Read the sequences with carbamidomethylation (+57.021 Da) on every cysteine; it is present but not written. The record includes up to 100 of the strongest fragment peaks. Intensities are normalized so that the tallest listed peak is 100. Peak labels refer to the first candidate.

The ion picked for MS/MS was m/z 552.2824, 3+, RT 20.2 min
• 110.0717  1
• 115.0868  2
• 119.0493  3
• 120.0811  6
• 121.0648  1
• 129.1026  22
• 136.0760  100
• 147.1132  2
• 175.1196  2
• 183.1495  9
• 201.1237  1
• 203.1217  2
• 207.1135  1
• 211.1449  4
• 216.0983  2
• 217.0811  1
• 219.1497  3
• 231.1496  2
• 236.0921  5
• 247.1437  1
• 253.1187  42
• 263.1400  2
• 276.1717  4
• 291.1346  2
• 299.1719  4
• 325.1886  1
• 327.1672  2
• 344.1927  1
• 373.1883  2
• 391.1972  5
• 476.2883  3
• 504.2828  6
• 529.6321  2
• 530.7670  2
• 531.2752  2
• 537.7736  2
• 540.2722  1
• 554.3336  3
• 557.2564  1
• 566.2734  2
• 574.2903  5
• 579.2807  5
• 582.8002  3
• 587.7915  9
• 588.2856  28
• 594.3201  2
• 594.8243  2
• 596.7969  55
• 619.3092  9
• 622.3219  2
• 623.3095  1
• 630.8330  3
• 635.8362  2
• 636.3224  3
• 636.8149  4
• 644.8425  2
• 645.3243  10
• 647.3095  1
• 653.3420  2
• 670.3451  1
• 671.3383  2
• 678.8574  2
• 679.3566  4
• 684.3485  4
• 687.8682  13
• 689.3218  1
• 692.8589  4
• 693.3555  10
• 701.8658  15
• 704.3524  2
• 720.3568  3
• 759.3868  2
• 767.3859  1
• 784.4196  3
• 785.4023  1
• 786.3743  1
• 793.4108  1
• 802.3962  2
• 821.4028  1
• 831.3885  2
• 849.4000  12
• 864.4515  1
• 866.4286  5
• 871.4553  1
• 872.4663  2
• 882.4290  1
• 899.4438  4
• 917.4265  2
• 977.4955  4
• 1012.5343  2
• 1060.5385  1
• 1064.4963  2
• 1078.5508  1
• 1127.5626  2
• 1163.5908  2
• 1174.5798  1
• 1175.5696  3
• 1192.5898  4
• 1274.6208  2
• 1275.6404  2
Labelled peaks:
253.1187  y2 +YA
276.1717  b2 +KF
391.1972  b3 +D
504.2828  b4 +I
619.3092  b5 +D
720.3568  b6 +T
849.4000  b7 +E
977.4955  b8 +K
1078.5508  b9 +T
1192.5898  b10 +N
596.7969  b10 2+
645.3243  b11 2+ +P
701.8658  b12 2+ +L
373.1883  b3-H2O
831.3885  b7-H2O
1060.5385  b9-H2O
530.7670  b9-H2O 2+
1174.5798  b10-H2O
1175.5696  b10-NH3
587.7915  b10-H2O 2+
588.2856  b10-NH3 2+
636.3224  b11-H2O 2+
636.8149  b11-NH3 2+
692.8589  b12-H2O 2+
693.3555  b12-NH3 2+
476.2883  a4
821.4028  a7
183.1495  internal-PL-CO
211.1449  internal-PL
216.0983  internal-TN
217.0811  internal-DT
325.1886  internal-NPL
344.1927  internal-KTN
120.0811  F immonium
136.0760  Y immonium
Candidate: KFDIDTEKTNPLYA (prob. 0.99)
Modified residues: none
Precursor mass error: +0.2 ppm
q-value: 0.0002
From protein: Pyruvate dehydrogenase E1 component (VC_2414, Q9KPF4)
Position in protein: 873-886
Observed mass: 1653.825 Da
Residues whose order the peaks leave open: K1-F2, Y13-A14

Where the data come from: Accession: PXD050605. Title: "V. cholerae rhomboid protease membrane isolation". Biological source: Vibrio cholerae O1 biovar El Tor str. N16961. Sample conditions: strain: N16961; material: membrane fraction; fraction: gel band 10. Protease: trypsin. The instrument used was Orbitrap Fusion Lumos.